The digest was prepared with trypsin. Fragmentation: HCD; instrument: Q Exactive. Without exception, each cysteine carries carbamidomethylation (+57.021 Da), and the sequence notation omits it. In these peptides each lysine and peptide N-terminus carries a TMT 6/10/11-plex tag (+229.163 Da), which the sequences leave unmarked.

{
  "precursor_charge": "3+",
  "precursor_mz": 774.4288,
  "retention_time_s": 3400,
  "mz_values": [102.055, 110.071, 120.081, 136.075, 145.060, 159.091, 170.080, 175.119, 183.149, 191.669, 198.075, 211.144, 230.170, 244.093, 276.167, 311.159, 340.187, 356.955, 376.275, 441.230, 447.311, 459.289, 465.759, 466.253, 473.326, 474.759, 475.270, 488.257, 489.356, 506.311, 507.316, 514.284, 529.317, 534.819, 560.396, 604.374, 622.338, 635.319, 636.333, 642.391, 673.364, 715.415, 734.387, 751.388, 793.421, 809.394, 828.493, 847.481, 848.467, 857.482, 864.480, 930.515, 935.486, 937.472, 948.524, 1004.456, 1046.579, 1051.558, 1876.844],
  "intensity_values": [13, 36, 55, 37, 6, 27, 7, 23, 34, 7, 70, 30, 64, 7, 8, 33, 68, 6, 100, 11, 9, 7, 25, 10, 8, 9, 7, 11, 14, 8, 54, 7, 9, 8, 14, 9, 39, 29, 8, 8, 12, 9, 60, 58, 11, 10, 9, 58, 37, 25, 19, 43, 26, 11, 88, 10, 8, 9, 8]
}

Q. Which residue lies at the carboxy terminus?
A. K = lysine.

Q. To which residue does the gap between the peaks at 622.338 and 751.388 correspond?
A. Taking the difference yields 129.050, in agreement with glutamate (E), residue mass 129.043.

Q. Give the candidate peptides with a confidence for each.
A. EEFVLTPIEVAIEDMK (prob. 99%)

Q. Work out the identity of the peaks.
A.
* 376.275 = y1
* 948.524 = b6
* 340.187 = internal-PIE
* 230.170 = intact tag
* 734.387 = b4
* 751.388 = y4
* 847.481 = b5
* 120.081 = Imm-F
* 507.316 = y2
* 930.515 = b6-H2O
* 622.338 = y3
* 183.149 = internal-PI-CO
* 211.144 = internal-PI
* 635.319 = b3
* 864.480 = y5
* 102.055 = Imm-E
* 488.257 = b2

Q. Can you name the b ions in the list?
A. b2, b3, b4, b5 and b6.

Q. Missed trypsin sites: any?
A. None.